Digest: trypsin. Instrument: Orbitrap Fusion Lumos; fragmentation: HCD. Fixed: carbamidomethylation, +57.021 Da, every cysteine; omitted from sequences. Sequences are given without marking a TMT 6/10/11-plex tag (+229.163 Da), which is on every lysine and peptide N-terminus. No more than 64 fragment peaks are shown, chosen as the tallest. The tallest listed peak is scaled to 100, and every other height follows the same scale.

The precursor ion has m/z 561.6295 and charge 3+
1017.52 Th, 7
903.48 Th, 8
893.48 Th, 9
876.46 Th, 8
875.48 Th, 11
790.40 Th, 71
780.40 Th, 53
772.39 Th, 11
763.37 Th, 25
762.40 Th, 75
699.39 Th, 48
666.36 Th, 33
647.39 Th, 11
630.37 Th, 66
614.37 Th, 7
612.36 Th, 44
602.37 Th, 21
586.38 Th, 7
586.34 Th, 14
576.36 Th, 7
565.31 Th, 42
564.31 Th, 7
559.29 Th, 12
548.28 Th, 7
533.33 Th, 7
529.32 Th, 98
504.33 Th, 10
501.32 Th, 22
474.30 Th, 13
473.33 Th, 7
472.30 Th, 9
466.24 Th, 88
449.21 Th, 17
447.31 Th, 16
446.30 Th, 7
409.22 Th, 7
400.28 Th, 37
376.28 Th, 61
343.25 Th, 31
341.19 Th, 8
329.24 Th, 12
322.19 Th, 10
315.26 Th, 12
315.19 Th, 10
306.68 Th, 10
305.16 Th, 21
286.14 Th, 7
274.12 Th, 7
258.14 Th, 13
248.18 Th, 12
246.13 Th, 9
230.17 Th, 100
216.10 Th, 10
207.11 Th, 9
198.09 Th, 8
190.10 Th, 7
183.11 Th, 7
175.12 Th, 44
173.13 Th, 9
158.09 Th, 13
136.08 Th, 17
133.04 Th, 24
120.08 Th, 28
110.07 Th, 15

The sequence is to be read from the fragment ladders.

For the precursor at m/z 561.6295 in charge state 3+, the neutral mass is 1681.867 Da.

y series, read from the C-terminus, beginning at water plus a proton (19.018):
y1 175.12: +156.10 = R
y2 322.19: +147.07 = F
y3 409.22: +87.03 = S
y4 466.24: +57.02 = G
y5 565.31: +99.07 = V
y6 666.36: +101.05 = T
y7 780.40: +114.04 = N
y8 893.48: +113.08 = L/I
Final y -> MH+: 789.39 = a gap of unknown composition

From the N-terminus, the b series, with one proton (1.007) as its origin:
b1 343.25: +342.24 = L/I with the terminal +229.16
b2 400.28: +57.03 = G
b3 529.32: +129.04 = E
b4 630.37: +101.05 = T
b5 790.40: +160.03 = C(+57.02)
b6 903.48: +113.08 = L/I
b7 1017.52: +114.04 = N

Match = LGETCINTVGSFR, mass (calc.) = 1681.866 Da. The steps do not tell L from I, so the letters chosen there are not shown by the ladders.

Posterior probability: 99%
Peak assignments:
mz,ion
230.17,intact tag
529.32,b3
466.24,y4
762.40,a5
790.40,b5
630.37,b4
780.40,y7
175.12,y1
612.36,b4-H2O
565.31,y5
400.28,b2
666.36,y6
343.25,b1
120.08,Imm-F
763.37,y7-NH3
133.04,Imm-C(cam)
501.32,a3
305.16,y2-NH3
602.37,a4
449.21,y4-NH3
158.09,y1-NH3
258.14,int(TVG)
315.26,a1
875.48,y8-H2O
772.39,b5-H2O
322.19,y2
216.10,int(NT)
893.48,y8
198.09,int(NT-H2O)
903.48,b6
876.46,y8-NH3
409.22,y3
548.28,y5-NH3
1017.52,b7